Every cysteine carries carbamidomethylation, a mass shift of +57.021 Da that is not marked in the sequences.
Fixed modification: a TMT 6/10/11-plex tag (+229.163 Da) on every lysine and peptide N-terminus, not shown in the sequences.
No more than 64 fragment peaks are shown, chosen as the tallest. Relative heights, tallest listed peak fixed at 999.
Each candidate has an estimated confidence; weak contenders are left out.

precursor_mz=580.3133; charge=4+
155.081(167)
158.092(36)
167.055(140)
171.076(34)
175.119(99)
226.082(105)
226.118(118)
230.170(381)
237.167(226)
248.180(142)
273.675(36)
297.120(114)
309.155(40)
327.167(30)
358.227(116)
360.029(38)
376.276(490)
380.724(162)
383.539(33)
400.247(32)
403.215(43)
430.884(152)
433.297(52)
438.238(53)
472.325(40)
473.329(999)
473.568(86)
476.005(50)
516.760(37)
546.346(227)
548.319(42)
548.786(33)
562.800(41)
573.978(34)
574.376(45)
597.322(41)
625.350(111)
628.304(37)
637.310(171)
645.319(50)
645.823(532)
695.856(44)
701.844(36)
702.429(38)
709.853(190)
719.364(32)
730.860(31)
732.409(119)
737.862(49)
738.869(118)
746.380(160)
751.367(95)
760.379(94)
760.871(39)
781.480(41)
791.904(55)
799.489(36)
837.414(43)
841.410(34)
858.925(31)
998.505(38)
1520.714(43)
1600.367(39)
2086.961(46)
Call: RRW[Dioxidation]DQTADQTPGATPK, 0.85; another sequence or form, 0.15
PTMs: dioxidation on W3; Calculated monoisotopic mass: 2317.2181 Da; Precursor error: +2.6 ppm; Bonds covered: 10 of 15; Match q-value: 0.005; Source protein: Splicing factor 3B subunit 1 (SF3B1, O75533); Organism: Homo sapiens; Precursor neutral mass: 2317.224 Da
Peak labels: [(376.28, "y1"), (473.33, "y2"), (237.17, "y2^2+"), (574.38, "y3"), (702.43, "y5"), (799.49, "y6"), (400.25, "y6^2+"), (380.72, "b3^2+"), (438.24, "b4^2+"), (645.82, "b8^2+"), (430.88, "b8^3+"), (709.85, "b9^2+"), (473.57, "b9^3+"), (760.38, "b10^2+"), (837.41, "b12^2+"), (781.48, "y6-18"), (637.31, "b8-17^2+"), (751.37, "b10-18^2+"), (155.08, "int(PG)"), (226.12, "int(PGA)"), (309.16, "int(QTP-18)"), (327.17, "int(QTP)"), (230.17, "tag ion")]

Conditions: The sample was obtained from Homo sapiens. Conditions of this sample: material: lung tissue; clinical group: never-smoker lung adenocarcinoma without EGFR or ALK alteration; extract: tryptic peptides, high-pH reversed-phase fraction, global proteome; fraction: 10. Proteolysis: trypsin. The spectra come from Q Exactive, and fragmentation was by HCD.